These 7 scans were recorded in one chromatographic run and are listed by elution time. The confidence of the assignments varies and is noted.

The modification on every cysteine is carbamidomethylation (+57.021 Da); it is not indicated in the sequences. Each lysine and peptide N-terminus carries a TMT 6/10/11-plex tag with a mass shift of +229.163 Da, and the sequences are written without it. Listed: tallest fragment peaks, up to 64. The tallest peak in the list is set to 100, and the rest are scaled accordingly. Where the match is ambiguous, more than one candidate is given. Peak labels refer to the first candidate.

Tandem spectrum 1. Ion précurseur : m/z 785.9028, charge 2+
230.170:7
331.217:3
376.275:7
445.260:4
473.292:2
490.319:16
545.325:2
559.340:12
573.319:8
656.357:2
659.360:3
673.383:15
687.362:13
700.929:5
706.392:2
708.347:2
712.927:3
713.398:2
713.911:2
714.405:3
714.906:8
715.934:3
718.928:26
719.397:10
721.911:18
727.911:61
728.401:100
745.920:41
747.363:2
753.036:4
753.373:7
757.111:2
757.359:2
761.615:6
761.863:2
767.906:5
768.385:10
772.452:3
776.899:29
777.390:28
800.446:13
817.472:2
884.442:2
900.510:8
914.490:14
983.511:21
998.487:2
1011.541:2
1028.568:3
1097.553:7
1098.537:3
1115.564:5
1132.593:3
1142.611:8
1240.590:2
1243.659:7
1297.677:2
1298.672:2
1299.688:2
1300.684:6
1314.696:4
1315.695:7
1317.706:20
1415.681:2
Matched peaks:
230.170: whole tag
331.217: b1
376.275: y1
445.260: b2
473.292: y2-17
490.319: y2
545.325: a3
559.340: y3-98
573.319: b3
673.383: y4-98
687.362: b4
772.452: a5
776.899: precursor-18^2
777.390: precursor-17^2
800.446: b5
884.442: y5
900.510: y6-98
914.490: b6
983.511: b7-98
998.487: y6
1028.568: y7-98
1097.553: b8-98
1142.611: y8-98
1240.590: y8
Call: TNQNLNS[Phospho]NK - very strong, 99%
Mods: phosphorylation on S7; Precursor mass error: -0.5 ppm; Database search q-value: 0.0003; Residues the ladder does not order: none

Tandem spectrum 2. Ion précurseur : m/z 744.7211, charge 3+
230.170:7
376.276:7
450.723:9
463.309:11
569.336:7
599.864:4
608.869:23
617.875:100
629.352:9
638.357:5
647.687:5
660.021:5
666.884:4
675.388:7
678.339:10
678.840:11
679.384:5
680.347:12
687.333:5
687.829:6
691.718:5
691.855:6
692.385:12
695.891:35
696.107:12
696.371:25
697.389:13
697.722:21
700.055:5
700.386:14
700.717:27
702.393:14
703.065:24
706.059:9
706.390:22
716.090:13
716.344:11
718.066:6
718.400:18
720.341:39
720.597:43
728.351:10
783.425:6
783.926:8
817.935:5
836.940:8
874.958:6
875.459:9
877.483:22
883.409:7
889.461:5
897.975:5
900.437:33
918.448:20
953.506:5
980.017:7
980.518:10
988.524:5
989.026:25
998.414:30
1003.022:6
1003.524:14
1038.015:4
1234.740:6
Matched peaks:
230.170: whole tag
376.276: y1
450.723: b6-98^2
463.309: y2
569.336: b3-98
608.869: y7-18^2
617.875: y7^2
629.352: b7-98^2
675.388: y8^2
678.339: b7^2
678.840: b7^2 M+1
679.384: y4
783.425: y10^2
783.926: y10^2 M+1
817.935: y11-98^2
874.958: y12-98^2
875.459: y12-98^2 M+1
877.483: y6
900.437: b6-98
998.414: b6
1234.740: y7
Call: RNS[Phospho]SEDKPTSESK - strong, 85%; alternatively RNSS[Phospho]EDKPTSESK - very weak, 15%
Mods: phosphorylation on S3; Precursor mass error: +0.5 ppm; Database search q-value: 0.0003; Residues the ladder does not order: R1-S3, S4-E5, P8-T9, S10-E11

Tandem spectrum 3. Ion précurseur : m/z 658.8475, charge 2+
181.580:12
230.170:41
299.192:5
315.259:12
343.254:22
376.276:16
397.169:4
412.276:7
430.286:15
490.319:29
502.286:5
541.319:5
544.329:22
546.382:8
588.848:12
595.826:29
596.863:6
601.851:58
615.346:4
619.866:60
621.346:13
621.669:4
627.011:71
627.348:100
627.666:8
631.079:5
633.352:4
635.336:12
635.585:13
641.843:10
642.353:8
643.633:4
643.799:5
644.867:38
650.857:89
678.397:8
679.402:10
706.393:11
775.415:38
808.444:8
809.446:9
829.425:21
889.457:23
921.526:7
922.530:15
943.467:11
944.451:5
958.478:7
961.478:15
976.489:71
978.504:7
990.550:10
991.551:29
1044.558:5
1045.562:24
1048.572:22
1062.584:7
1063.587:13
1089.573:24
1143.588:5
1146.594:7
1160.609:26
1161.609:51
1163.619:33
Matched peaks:
230.170: whole tag
376.276: y1
397.169: b1
412.276: b2-98
490.319: y2
541.319: b3-98
642.353: b4-98
678.397: y4
Call: S[Phospho]IETSNK - strong, 90%
Mods: phosphorylation on S1; Precursor mass error: +1.1 ppm; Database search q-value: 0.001; Residues the ladder does not order: I2-E3, T4-S5

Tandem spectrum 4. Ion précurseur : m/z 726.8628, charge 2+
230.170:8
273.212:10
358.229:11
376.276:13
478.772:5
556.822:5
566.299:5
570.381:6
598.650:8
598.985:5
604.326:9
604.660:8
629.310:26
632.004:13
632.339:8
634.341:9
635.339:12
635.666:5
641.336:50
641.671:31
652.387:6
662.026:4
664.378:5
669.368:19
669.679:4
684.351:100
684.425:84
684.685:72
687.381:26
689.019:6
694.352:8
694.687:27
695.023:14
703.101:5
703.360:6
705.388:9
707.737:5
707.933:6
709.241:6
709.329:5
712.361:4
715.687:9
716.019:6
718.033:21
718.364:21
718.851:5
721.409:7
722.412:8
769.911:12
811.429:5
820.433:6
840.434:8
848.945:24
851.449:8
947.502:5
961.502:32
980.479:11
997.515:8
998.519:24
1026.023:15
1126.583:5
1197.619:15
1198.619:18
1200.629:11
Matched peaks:
230.170: whole tag
358.229: b1
376.276: y1
634.341: b3
652.387: y3
703.360: b4-98
721.409: y4-98
997.515: y6-98
Call: QFES[Phospho]FEK - strong, 90%
Mods: phosphorylation on S4; Precursor mass error: +0.5 ppm; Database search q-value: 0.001; Residues the ladder does not order: F2-E3, F5-E6

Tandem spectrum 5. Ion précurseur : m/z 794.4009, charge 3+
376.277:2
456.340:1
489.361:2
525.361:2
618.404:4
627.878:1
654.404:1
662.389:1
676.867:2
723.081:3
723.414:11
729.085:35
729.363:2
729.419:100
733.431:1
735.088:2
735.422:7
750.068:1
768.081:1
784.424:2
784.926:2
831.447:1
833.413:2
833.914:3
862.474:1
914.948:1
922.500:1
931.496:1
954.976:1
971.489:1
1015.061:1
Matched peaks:
376.277: y1
456.340: b2
489.361: y2
525.361: b3-98
618.404: y3
627.878: b7-98^2
654.404: b4-98
676.867: b7^2
733.431: y4
833.413: b10-98^2
833.914: b10-98^2 M+1
862.474: y5
931.496: y6-98
Call: IIS[Phospho]EKNES[Phospho]EDEIK - strong, 90%
Mods: phosphorylation on S3 and phosphorylation on S8; Precursor mass error: +1.0 ppm; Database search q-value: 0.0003; Residues the ladder does not order: I1-I2, S3-E7

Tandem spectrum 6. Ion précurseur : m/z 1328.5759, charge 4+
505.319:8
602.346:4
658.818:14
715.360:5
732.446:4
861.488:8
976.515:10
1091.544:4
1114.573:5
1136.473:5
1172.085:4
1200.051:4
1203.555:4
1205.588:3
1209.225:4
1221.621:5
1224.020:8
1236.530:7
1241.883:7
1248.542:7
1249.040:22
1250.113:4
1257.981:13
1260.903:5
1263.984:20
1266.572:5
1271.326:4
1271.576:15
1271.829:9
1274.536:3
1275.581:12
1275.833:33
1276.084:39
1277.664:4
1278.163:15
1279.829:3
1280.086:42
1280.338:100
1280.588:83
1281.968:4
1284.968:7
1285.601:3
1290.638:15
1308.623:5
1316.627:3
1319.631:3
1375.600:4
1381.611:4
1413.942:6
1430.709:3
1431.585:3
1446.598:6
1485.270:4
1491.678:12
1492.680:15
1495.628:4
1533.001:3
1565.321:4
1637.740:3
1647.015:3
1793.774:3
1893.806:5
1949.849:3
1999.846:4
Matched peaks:
505.319: y2
602.346: b3
658.818: b9^2
715.360: b10^2
732.446: y4
861.488: y5
976.515: y6
1091.544: y7
1205.588: y8
1250.113: b17-98^2
1316.627: b9
1319.631: y9
1491.678: y11
1492.680: y11 M+1
Call: TRDINNEEDISFES[Phospho]S[Phospho]KIDEAEGEEYGEDGDNNDDENIEK - weak, 40%; alternatively TRDINNEEDIS[Phospho]FES[Phospho]SKIDEAEGEEYGEDGDNNDDENIEK - very weak, 25%; alternatively TRDINNEEDIS[Phospho]FESS[Phospho]KIDEAEGEEYGEDGDNNDDENIEK - very weak, 20%

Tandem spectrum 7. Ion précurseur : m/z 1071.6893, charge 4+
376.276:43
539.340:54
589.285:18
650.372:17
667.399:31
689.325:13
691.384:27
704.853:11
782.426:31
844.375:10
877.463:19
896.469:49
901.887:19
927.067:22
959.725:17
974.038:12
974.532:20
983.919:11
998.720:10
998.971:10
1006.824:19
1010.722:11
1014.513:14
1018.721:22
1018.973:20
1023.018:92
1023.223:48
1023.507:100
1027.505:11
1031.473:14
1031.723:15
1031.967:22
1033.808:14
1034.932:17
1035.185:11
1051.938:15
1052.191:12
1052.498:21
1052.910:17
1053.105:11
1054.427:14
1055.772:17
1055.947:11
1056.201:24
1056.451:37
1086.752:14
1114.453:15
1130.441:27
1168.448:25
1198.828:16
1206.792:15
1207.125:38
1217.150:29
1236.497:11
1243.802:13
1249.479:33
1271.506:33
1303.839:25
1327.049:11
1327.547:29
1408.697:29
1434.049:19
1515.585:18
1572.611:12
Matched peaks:
376.276: y1
539.340: y2
589.285: b8^2
650.372: y3-17
667.399: y3
689.325: b10^2
782.426: y4
844.375: b12^2
896.469: y5
901.887: b13^2
1027.505: y6
1114.453: b16^2
1327.049: b20-98^2
1327.547: b20-98^2 M+1
Call: RGHYFGDDAEYM[Oxidation]DYM[Oxidation]DNES[Phospho]IDYNNMNDQYK - strong, 90%
Mods: oxidation on M12, oxidation on M15 and phosphorylation on S19; Precursor mass error: +0.2 ppm; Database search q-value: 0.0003; Residues the ladder does not order: R1-D8, A9-E10, Y11-M12, Y14-D16, N17-N24

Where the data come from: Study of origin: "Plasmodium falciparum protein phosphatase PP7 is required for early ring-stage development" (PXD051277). The sample comes from Plasmodium falciparum 3D7. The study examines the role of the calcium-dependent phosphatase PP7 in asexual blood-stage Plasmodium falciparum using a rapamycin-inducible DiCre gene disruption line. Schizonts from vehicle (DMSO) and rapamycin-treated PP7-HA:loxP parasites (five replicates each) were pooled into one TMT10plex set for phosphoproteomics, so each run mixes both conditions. Conditions of this sample: strain: 3D7 DiCre PP7-HA:loxP; material: schizonts (saponin-lysed parasite pellet); medium: RPMI 1640 with Albumax II in human erythrocytes; extract: SMOAC phosphopeptide enrichment, basic reversed-phase fractionation; tmt channels: vehicle (DMSO) vs rapamycin-induced PP7 disruption, 5 each; fraction: fraction 4. The proteins had been digested by trypsin. Instrument = Orbitrap Eclipse; fragmentation = CID.